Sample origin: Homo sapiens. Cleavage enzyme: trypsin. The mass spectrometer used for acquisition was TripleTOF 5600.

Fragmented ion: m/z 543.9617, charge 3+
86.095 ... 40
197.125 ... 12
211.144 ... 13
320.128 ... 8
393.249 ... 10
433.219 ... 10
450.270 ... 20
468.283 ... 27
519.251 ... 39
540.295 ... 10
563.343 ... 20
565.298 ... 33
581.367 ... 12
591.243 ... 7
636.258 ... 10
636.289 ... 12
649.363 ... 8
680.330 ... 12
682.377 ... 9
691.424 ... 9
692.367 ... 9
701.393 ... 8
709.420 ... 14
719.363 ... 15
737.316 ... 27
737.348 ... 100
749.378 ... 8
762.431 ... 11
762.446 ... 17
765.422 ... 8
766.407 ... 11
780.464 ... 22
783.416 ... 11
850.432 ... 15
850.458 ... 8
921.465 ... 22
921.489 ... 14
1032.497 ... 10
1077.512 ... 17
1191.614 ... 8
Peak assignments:
imm L/I	86.095
int. GDF	320.128
y3	393.249
b5-H2O	450.270
b5	468.283
y5	565.298
b6	581.367
y6	680.330
b7	709.420
y7	737.348
b8-H2O	762.446
b8	780.464
y8	850.432
y9	921.465
y10-NH3	1032.497
Interpretation: LGTPVLQALGDGDFVK
Certainty: almost certain
Molecular formula: C74H120N18O23
Precursor mass error: -8.6 ppm
Intensity explained: 54%
Bonds covered: 8 of 15
Species: Homo sapiens
Neutral mass: 1628.863 Da
Order not fixed by the main ion series: L1-V5, G12-D13, F14-K16